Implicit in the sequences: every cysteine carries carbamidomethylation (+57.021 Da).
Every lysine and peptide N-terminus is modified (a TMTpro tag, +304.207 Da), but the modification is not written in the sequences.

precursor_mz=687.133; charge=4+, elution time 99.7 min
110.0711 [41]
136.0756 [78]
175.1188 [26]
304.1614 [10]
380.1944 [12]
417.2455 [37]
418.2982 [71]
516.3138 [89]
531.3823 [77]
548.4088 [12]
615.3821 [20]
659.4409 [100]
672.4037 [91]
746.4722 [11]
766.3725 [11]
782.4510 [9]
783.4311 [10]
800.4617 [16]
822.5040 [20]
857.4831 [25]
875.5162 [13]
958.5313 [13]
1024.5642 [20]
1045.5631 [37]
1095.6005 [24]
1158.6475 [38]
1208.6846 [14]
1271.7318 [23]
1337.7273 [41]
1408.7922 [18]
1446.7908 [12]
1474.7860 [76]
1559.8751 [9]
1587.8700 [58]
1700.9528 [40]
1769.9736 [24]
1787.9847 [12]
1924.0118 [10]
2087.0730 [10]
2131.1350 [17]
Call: LLQYSDALEHLLSTGQGVVLER
ID confidence: secure, 99%
PTMs: only the fixed ones
Monoisotopic mass: 2744.5033 Da
Explained intensity: 96%
Measured neutral mass: 2744.503 Da
Order taken from the database: S5-D6
Identified fragments:
110.0711: immonium H
136.0756: immonium Y
175.1188: y1
304.1614: y2
380.1944: internal LEH
417.2455: y3
418.2982: b1
516.3138: y4
531.3823: b2
615.3821: y5
659.4409: b3
672.4037: y6
782.4510: y7-H2O
783.4311: y7-NH3
800.4617: y7
822.5040: b4
857.4831: y8
958.5313: y9
1024.5642: b6
1045.5631: y10
1095.6005: b7
1158.6475: y11
1208.6846: b8
1271.7318: y12
1337.7273: b9
1408.7922: y13
1446.7908: a10
1474.7860: b10
1559.8751: a11
1587.8700: b11
1700.9528: b12
1769.9736: b13-H2O
1787.9847: b13
1924.0118: y18
2087.0730: y19
2131.1350: b17

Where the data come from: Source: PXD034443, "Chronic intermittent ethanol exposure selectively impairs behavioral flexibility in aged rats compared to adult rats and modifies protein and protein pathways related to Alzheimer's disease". Sample source (organism): Rattus norvegicus. The sample: material: hippocampus; time: aged (70 weeks old at start); tmt mix: ethanol gavage and water gavage rats; fraction: 12. Digestion protease: trypsin. Spectra were acquired on Q Exactive HF.